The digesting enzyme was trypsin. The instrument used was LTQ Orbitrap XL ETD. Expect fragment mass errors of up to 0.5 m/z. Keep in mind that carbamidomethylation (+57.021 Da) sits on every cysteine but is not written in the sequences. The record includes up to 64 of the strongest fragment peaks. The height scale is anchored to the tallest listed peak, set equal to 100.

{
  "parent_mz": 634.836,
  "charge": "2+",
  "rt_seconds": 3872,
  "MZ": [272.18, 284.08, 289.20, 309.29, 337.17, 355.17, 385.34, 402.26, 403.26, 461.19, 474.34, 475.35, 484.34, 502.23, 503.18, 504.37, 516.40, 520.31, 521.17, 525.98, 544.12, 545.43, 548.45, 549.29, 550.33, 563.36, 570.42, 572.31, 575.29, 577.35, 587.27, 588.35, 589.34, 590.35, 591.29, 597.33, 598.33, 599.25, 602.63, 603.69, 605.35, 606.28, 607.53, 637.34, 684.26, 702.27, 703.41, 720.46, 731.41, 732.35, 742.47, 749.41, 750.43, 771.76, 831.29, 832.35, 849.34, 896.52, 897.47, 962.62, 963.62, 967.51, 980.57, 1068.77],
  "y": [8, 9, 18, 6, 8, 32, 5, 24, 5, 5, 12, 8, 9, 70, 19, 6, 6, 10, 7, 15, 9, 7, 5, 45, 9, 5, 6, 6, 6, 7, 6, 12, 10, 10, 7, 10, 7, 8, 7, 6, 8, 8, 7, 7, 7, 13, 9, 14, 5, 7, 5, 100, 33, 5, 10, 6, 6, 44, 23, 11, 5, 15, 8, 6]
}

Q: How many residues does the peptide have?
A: 11 residues in total.

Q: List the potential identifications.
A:
#1 EATAFLSFLNR | 0.95

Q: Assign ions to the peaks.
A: {"272.18": "y2-17", "284.08": "b3-18", "289.20": "y2", "355.17": "b4-18", "402.26": "y3", "403.26": "y3 13C", "484.34": "y8^2+", "502.23": "b5-18", "503.18": "b5-18 13C", "520.31": "b5", "525.98": "y9-18^2+", "549.29": "y4", "550.33": "y4 13C", "570.42": "y10^2+", "605.35": "a6", "702.27": "b7-18", "720.46": "b7", "731.41": "y6-18", "732.35": "y6-17", "749.41": "y6", "750.43": "y6 13C", "849.34": "b8-18", "896.52": "y7", "897.47": "y7 13C", "967.51": "y8", "980.57": "b9"}

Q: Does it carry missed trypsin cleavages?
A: The peptide contains none.